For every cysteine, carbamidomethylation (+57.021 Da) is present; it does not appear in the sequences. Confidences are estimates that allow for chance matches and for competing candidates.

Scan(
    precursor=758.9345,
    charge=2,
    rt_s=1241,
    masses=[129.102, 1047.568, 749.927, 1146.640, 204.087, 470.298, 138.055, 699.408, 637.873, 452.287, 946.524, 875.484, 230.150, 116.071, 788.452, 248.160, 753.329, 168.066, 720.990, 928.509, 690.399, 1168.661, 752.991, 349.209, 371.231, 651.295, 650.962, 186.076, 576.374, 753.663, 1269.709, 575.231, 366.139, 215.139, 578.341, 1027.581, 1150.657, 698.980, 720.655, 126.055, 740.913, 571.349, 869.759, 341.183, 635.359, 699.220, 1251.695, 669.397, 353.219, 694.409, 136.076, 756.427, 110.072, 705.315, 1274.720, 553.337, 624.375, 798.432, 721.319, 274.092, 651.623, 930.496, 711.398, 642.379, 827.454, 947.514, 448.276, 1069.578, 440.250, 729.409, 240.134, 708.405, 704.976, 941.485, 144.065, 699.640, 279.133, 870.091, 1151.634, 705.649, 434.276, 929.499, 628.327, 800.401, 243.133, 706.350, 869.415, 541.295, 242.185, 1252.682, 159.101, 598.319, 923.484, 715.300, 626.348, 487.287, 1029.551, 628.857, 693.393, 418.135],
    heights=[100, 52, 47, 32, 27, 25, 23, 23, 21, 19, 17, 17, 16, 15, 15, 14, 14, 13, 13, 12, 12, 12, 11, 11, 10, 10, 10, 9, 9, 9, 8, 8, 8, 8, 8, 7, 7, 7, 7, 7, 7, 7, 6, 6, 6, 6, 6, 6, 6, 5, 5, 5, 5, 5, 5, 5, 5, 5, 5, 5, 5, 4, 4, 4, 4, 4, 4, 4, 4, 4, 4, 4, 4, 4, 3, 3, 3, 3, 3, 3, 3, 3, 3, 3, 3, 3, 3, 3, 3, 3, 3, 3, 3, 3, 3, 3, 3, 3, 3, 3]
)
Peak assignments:
  248.160 y2 +KT
  349.209 y3 +T
  448.276 y4 +V
  576.374 y5 +K
  788.452 y7 +PD
  875.484 y8 +S
  946.524 y9 +A
  1047.568 y10 +T
  1146.640 y11 +V
  1274.720 y12 +K
  637.873 y12^2+
  694.409 y13^2+ +L
  243.133 b2 +EL
  371.231 b3 +K
  470.298 b4 +V
  571.349 b5 +T
  642.379 b6 +A
  729.409 b7 +S
  941.485 b9 +PD
  1069.578 b10 +K
  1168.661 b11 +V
  1269.709 b12 +T
  635.359 b12^2+
  699.408 b13^2+ +K
  230.150 y2-H2O
  928.509 y9-H2O
  929.499 y9-NH3
  1029.551 y10-H2O
  628.857 y12-H2O^2+
  353.219 b3-H2O
  452.287 b4-H2O
  553.337 b5-H2O
  624.375 b6-H2O
  711.398 b7-H2O
  923.484 b9-H2O
  1150.657 b11-H2O
  1151.634 b11-NH3
  1251.695 b12-H2O
  1252.682 b12-NH3
  626.348 b12-H2O^2+
  690.399 b13-H2O^2+
  215.139 a2
  749.927 prec-H2O^2+
  242.185 internal LK
  341.183 internal PDK
  440.250 internal PDKV
  541.295 internal PDKVT
  669.397 internal PDKVTK
Ranked matches:
#1 ELKVTASPDKVTKT (0.99)
Modified residues: none | Elemental formula: C66H117N17O23 | Error: +2.4 ppm | Taxon: Homo sapiens | Observed mass: 1515.854 Da | Residues the ladder does not order: P8-D9

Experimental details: The sample was obtained from Homo sapiens. Sample details: material: breast milk. The data were collected using HCD fragmentation.